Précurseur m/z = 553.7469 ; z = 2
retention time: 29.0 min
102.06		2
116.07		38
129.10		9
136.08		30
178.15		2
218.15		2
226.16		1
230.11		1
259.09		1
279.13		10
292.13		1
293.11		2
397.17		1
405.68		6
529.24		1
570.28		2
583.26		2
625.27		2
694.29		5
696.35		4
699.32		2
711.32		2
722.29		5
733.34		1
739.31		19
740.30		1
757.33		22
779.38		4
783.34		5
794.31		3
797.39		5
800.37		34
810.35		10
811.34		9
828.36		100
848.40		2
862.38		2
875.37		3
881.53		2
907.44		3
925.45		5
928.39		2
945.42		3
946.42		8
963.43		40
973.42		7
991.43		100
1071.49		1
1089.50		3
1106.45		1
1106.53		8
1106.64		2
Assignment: EENRNNAYP (99%)
Modifications: none
Chemical formula: C45H67N15O18
Theoretical neutral mass: 1105.4789 Da
Error: +0.4 ppm
Backbone bonds with an ion: 5 of 8
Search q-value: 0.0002
Source protein: NHL repeat-containing protein 2 (NHLRC2, Q8NBF2)
Taxon: Homo sapiens
Measured neutral mass: 1105.479 Da
Interpreted peaks: y1 at 116.07 | y2 at 279.13 | y7 at 848.40 | b2 at 259.09 | b4 at 529.24 | b6 at 757.33 | b7 at 828.36 | b8 at 991.43 | b5-H2O at 625.27 | b6-H2O at 739.31 | b6-NH3 at 740.30 | b7-H2O at 810.35 | b7-NH3 at 811.34 | b7-H2O++ at 405.68 | b8-H2O at 973.42 | a1 at 102.06 | a7 at 800.37 | a8 at 963.43 | Y immonium at 136.08

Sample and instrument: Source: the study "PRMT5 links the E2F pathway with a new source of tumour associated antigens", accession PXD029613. Derived from Homo sapiens. Sample details: strain: HCT116; material: colon cancer cells. Sample preparation did not include digestion with a protease. MS instrument: Orbitrap Fusion Lumos.